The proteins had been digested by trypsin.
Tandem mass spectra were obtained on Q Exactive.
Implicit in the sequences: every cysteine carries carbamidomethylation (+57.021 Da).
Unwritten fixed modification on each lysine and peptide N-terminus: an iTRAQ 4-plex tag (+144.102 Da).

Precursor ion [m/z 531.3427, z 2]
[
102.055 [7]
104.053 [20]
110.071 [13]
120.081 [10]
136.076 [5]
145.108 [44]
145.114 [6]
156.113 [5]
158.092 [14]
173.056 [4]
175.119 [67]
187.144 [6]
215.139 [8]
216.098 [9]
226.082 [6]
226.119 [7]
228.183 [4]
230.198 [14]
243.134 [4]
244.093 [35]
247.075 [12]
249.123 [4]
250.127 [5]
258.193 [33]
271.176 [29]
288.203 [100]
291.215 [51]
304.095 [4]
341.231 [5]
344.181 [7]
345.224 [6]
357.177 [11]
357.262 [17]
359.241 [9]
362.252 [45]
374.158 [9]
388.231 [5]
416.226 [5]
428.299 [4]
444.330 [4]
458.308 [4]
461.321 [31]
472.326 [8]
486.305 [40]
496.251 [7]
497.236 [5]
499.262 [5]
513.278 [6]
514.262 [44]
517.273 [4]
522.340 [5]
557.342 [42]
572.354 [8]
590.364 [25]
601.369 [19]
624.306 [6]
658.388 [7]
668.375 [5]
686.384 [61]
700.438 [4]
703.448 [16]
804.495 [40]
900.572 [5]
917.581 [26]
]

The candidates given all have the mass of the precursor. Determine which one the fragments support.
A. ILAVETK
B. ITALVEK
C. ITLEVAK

Candidate C. Matched b and y fragment ions: 3 for A, 5 for B and 11 for C.

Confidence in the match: near certain
Assignments: y1 at 291.22, y2 at 362.25, whole tag at 145.11, y6 at 804.50, b1 at 258.19, y3 at 461.32, y4 at 590.36, b4 at 601.37, y5 at 703.45, a1 at 230.20, b2 at 359.24, y4-18 at 572.35, b3 at 472.33, int(TLE) at 344.18, Imm-E at 102.06, y2-17 at 345.22, p-18^2 at 522.34, b2-18 at 341.23, a3 at 444.33, b5 at 700.44